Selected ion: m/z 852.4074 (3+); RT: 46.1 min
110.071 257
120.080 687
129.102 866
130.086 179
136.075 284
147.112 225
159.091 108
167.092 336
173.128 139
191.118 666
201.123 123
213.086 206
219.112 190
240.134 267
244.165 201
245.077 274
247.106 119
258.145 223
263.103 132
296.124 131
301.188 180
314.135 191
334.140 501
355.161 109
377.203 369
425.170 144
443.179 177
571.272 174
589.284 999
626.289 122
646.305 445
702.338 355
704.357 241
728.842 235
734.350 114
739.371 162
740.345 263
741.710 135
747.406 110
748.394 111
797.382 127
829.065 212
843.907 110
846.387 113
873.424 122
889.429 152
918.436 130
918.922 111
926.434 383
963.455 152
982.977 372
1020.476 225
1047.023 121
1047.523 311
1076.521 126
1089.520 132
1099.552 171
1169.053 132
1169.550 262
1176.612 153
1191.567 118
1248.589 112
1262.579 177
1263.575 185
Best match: AFDEKLFTFH(cam)ADIC(cam)TLPDTEK (fairly confident) / AFDEKLFTFHAD(cam)IC(cam)TLPDTEK (doubtful)
The doubt is over which residue is modified.
PTMs: carbamidomethylation on H10 and carbamidomethylation on C14; Theoretical neutral mass: 2554.2050 Da; Mass error: -1.8 ppm; Intensity explained: 65%; Bond coverage: 13 of 20; Species: Bos taurus; Observed mass: 2554.200 Da; Stretches of unproven order: A1-F2, F7-F9, C14-L16, P17-D18, T19-E20
Assignments (first sequence): 147.112 y1 +K, 377.203 y3 +TE, 589.284 y5 +PD, 963.455 y8 +C(cam)TL, 1076.521 y9 +I, 1191.567 y10 +D, 1262.579 y11 +A, 728.842 y12^2+ +H(cam), 926.434 y15^2+ +FTF, 982.977 y16^2+ +L, 1047.023 y17^2+ +K, 1169.053 y19^2+ +DE, 219.112 b2 +AF, 334.140 b3 +D, 704.357 b6 +EKL, 1099.552 b9 +FTF, 740.345 b12^2+ +H(cam)AD, 129.102 y1-18, 130.086 y1-17, 258.145 y2-18, 571.272 y5-18, 843.907 y14-18^2+, 918.436 b15-18^2+, 918.922 b15-17^2+, 191.118 a2, 213.086 PD internal, 245.077 DE internal, 263.103 FD internal, 296.124 PDT-18 internal, 314.135 PDT internal, 443.179 PDTE internal, 110.071 imm. H, 120.080 imm. F, 1169.550 y19^2+ M+1, 1263.575 y11 M+1

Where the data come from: Material from Mus musculus was analysed. Recorded for this sample: material: keratinocytes; genotype: Cre-inducible TurboID-MAP3K1 transgenic. The digesting enzyme was trypsin. Spectra were acquired by HCD fragmentation; the instrument was Orbitrap Eclipse.